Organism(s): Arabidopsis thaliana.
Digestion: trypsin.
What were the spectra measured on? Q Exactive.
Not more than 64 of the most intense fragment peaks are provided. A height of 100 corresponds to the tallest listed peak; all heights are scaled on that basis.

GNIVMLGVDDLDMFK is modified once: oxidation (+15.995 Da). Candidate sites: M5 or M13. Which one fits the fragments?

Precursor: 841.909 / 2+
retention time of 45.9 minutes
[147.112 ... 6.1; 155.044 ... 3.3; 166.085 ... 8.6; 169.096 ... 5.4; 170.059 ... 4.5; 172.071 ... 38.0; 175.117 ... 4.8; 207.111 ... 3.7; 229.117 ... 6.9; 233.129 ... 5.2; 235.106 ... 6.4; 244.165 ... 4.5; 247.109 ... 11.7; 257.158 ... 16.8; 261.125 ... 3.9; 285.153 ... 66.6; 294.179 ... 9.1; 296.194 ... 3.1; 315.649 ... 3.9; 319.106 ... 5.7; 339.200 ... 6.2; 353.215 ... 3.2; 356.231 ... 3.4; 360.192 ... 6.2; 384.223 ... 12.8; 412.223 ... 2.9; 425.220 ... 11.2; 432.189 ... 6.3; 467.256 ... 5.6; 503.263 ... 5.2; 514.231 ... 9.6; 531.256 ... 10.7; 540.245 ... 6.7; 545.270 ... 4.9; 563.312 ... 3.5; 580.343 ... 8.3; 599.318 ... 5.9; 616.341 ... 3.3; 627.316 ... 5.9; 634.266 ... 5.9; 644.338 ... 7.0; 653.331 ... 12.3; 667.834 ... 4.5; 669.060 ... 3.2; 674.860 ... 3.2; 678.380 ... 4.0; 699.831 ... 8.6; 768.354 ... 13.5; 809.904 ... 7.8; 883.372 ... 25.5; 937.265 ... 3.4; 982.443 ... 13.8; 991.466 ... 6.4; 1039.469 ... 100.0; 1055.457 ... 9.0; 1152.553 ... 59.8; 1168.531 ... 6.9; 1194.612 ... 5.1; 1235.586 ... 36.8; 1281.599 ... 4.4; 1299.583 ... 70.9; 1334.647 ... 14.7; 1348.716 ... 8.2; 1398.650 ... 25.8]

Evidence: y7 at 883.372, y9 at 1039.469 and y10 at 1152.553. Fits M5. Does not fit M13. Site assignment: M5 (GNIVM[Oxidation]LGVDDLDMFK).

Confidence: near certain, 99%
Fragment matches: 147.112 is y1, 294.179 is y2, 425.220 is y3, 540.245 is y4, 653.331 is y5, 768.354 is y6, 883.372 is y7, 982.443 is y8, 1039.469 is y9, 1152.553 is y10, 1299.583 is y11, 1398.650 is y12, 699.831 is y12++, 172.071 is b2, 285.153 is b3, 384.223 is b4, 531.256 is b5, 644.338 is b6, 1235.586 is y11-CH4SO, 667.834 is y12-CH4SO++, 155.044 is b2-NH3, 467.256 is b5-CH4SO, 514.231 is b5-NH3, 580.343 is b6-CH4SO, 627.316 is b6-NH3, 257.158 is a3, 503.263 is a5, 616.341 is a6, 809.904 is precursor-CH4SO++, 229.117 is int. DL, 233.129 is int. M[Oxidation]L-CO, 247.109 is int. VM[Oxidation], 261.125 is int. M[Oxidation]L, 360.192 is int. IVM[Oxidation]